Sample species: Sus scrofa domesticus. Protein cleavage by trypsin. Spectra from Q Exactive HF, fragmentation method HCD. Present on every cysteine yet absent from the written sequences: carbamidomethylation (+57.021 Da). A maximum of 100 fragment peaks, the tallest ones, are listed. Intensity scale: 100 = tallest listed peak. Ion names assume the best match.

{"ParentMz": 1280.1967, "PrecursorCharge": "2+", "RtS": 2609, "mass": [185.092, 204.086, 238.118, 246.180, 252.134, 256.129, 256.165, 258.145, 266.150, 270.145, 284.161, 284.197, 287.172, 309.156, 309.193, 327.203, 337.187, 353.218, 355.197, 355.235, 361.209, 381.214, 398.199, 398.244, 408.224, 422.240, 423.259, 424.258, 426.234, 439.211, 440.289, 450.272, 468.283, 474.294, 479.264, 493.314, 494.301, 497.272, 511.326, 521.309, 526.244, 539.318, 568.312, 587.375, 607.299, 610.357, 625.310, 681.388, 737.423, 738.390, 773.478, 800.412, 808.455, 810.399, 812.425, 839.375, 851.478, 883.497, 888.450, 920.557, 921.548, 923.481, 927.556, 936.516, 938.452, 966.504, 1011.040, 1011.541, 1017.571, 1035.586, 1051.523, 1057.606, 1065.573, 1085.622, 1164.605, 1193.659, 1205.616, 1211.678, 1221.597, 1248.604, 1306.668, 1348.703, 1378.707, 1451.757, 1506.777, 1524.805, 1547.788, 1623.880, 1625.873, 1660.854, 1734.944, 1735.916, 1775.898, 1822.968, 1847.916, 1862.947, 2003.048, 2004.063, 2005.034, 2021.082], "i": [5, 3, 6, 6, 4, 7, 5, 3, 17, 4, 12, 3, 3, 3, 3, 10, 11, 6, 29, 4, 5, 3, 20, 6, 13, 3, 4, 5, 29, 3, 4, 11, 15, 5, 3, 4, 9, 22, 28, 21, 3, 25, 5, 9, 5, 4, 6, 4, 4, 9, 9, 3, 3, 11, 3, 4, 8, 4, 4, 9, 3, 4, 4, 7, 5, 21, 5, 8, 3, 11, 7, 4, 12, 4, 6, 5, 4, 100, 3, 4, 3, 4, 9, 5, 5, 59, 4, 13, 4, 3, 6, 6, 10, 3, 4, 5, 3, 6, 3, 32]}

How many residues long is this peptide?
Number of residues: 25.

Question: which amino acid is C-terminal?
K (lysine).

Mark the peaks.
y11 1211.678 | y14 1524.805 | y19 2021.082 | b5 426.234 | b4 355.197 | a6 511.326 | b6 539.318 | internal PTAQV 497.272 | b6-H2O 521.309 | internal PSV-H2O 266.150 | internal PSVAL 468.283 | b5-H2O 408.224 | y15 1623.880 | internal PSV 284.161 | b4-H2O 337.187 | b11 1035.586 | a4 327.203 | y8 920.557 | y5 587.375 | y7 773.478 | y19(2+) isotope 1011.541 | b3 256.129 | b10 936.516 | b3-H2O 238.118 | internal PGHFSV 625.310 | y2 246.180 | y19-NH3 2004.063 | internal PS 185.092 | y3 361.209 | y11-H2O 1193.659 | y14-H2O 1506.777 | y4 474.294 | y19(2+) 1011.040 | y9 1057.606 | internal PTA 270.145 | b14 1348.703 | internal PTA-H2O 252.134 | b8 737.423 | b9 808.455 | internal VAL 284.197 | b11-H2O 1017.571 | y17 1822.968 | internal PGHF 439.211 | internal SVA 258.145 | internal PGHFS 526.244 | y19-H2O 2003.048

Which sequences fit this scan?
* APSVALPTAQVPTDPGHFSVLLDVK - 99%

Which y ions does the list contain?
y2, y3, y4, y5, y7, y8, y9, y11, y14, y15, y17 and y19.

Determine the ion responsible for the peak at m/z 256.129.
What appears at m/z 256.129 is b3, namely the first 3 residues (APS), charge 1+.

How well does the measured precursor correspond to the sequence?
Calc. m/z 1280.1945, error +1.7 ppm.